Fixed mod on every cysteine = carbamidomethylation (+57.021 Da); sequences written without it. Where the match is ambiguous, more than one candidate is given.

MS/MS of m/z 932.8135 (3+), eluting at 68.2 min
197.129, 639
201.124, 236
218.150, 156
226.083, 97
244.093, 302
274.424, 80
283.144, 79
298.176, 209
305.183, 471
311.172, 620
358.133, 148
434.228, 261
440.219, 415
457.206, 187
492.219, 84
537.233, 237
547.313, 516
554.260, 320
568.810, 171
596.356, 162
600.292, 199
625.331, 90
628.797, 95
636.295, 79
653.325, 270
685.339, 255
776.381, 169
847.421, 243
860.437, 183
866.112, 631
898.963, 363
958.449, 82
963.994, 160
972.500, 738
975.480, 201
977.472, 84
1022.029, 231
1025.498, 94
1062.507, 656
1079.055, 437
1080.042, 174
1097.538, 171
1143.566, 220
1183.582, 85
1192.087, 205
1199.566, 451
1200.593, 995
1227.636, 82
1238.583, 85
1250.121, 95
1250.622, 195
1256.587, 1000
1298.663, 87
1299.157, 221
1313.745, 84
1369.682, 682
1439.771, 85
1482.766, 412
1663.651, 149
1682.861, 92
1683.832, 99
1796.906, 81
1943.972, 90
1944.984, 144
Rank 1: SLPVNENVFNSLILGHSQANDLESAK
P(correct): 0.99
Modifications: none | Monoisotopic mass: 2795.4090 Da | Precursor mass error: +3.5 ppm | Cleavages seen: 21 of 25 | From protein: Leucine-rich PPR motif-containing protein, mitochondrial (bsf, Q9VJ86) | Taxon: Drosophila melanogaster
Identified fragments:
197.129, 639 <int PV>
201.124, 236 <b2>
218.150, 156 <y2>
226.083, 97 <int NE-18>
244.093, 302 <int NE>
274.424, 80 <unassigned>
283.144, 79 <unassigned>
298.176, 209 <b3>
305.183, 471 <y3>
311.172, 620 <int PVN>
358.133, 148 <unassigned>
434.228, 261 <y4>
440.219, 415 <unassigned>
457.206, 187 <int VNEN>
492.219, 84 <unassigned>
537.233, 237 <unassigned>
547.313, 516 <y5>
554.260, 320 <int PVNEN>
568.810, 171 <unassigned>
596.356, 162 <unassigned>
600.292, 199 <y11^2+>
625.331, 90 <unassigned>
628.797, 95 <y12^2+>
636.295, 79 <unassigned>
653.325, 270 <int PVNENV>
685.339, 255 <y13^2+>
776.381, 169 <y7>
847.421, 243 <y8>
860.437, 183 <unassigned>
866.112, 631 <y24^3+>
898.963, 363 <y17^2+>
958.449, 82 <y9-17>
963.994, 160 <y18-17^2+>
972.500, 738 <y18^2+>
975.480, 201 <y9>
977.472, 84 <unassigned>
1022.029, 231 <y19^2+>
1025.498, 94 <unassigned>
1062.507, 656 <y10>
1079.055, 437 <y20^2+>
1080.042, 174 <unassigned>
1097.538, 171 <b10-17>
1143.566, 220 <y21^2+>
1183.582, 85 <b11-18>
1192.087, 205 <y22-17^2+>
1199.566, 451 <y11>
1200.593, 995 <y22^2+>
1227.636, 82 <unassigned>
1238.583, 85 <y12-18>
1250.121, 95 <y23^2+>
1250.622, 195 <y23^2+ 13C>
1256.587, 1000 <y12>
1298.663, 87 <y24^2+>
1299.157, 221 <y24^2+ 13C>
1313.745, 84 <unassigned>
1369.682, 682 <y13>
1439.771, 85 <unassigned>
1482.766, 412 <y14>
1663.651, 149 <unassigned>
1682.861, 92 <y16>
1683.832, 99 <unassigned>
1796.906, 81 <y17>
1943.972, 90 <y18>
1944.984, 144 <y18 13C>

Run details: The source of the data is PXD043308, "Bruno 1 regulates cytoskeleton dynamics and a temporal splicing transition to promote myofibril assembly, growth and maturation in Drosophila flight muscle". The analysed material came from Drosophila melanogaster. Dissected flight muscle (30 flies per sample) processed with iST kit (trypsin); peptides separated on 25 cm C18 nanoLC column, 100 min gradient; Q Exactive HF, data-dependent top-10 acquisition, label-free. Sample details: material: flight muscle. Proteolysis: trypsin. Precursors were fragmented using HCD; instrument: Q Exactive HF.